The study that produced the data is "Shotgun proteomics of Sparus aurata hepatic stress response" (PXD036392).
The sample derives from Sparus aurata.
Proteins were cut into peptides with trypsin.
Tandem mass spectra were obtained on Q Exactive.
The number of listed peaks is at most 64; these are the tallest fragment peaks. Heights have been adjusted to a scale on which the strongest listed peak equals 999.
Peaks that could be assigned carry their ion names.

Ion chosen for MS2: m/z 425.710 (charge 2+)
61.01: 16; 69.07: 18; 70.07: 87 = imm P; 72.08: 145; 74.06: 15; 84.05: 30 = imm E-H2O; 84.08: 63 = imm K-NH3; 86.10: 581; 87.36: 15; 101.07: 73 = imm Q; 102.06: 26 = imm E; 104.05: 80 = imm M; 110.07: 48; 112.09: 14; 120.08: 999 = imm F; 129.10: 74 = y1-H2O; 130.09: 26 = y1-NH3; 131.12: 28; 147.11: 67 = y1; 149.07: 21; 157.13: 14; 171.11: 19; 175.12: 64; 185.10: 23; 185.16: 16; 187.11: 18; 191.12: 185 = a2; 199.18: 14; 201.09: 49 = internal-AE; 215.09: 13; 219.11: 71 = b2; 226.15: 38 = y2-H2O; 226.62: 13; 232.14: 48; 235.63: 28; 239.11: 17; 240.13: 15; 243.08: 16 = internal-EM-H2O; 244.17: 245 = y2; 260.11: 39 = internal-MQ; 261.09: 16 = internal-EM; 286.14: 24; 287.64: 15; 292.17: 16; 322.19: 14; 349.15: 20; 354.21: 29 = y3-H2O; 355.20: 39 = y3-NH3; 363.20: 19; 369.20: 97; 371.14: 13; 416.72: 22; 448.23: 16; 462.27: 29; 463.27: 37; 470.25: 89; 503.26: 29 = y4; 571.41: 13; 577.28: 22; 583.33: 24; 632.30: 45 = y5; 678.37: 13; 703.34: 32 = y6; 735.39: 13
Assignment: FAEMQPK (98%)
PTMs: none; Matched intensity: 58%; Bonds covered: 5 of 6; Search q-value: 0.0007; Species: Sparus aurata; Order taken from the database: M4-Q5